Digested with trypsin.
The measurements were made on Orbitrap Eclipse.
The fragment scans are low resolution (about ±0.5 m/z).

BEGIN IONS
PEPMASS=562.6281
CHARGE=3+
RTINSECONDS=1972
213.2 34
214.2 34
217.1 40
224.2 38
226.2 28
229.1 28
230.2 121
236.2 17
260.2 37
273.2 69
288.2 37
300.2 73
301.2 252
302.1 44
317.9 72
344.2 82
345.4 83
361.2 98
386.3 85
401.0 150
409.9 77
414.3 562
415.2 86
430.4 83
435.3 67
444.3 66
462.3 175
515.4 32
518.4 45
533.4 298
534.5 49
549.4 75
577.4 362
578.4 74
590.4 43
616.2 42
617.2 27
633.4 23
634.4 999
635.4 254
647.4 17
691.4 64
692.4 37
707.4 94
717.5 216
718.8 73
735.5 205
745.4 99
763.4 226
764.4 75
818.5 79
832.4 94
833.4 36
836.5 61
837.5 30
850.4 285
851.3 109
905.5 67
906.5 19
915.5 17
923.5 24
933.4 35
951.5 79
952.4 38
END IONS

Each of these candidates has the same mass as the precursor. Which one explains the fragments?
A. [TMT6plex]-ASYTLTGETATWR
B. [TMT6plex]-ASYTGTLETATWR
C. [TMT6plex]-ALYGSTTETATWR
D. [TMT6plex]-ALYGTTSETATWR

D, sequence [TMT6plex]-ALYGTTSETATWR. Counting the matched b and y ions gives 8 for A, 8 for B, 10 for C and 14 for D.

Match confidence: 0.99
Matched peaks:
y2 +WR: 361.2
y3 +T: 462.3
y4 +A: 533.4
y6 +ET: 763.4
y7 +S: 850.4
y8 +T: 951.5
b1 +[TMT6plex]-A: 301.2
b2 +L: 414.3
b5 +YGT: 735.5
b6 +T: 836.5
b7 +S: 923.5
y2-17: 344.2
y3-18: 444.3
y6-18: 745.4
y7-18: 832.4
b5-18: 717.5
b6-18: 818.5
b7-18: 905.5
a1: 273.2
a2: 386.3
a3: 549.4
a5: 707.4
b3 or b9^2: 577.4
y5 or b4: 634.4
b2 13C: 415.2
y4 13C: 534.5
y6 13C: 764.4
b6 13C: 837.5
y7 13C: 851.3
b7-18 13C: 906.5
y8 13C: 952.4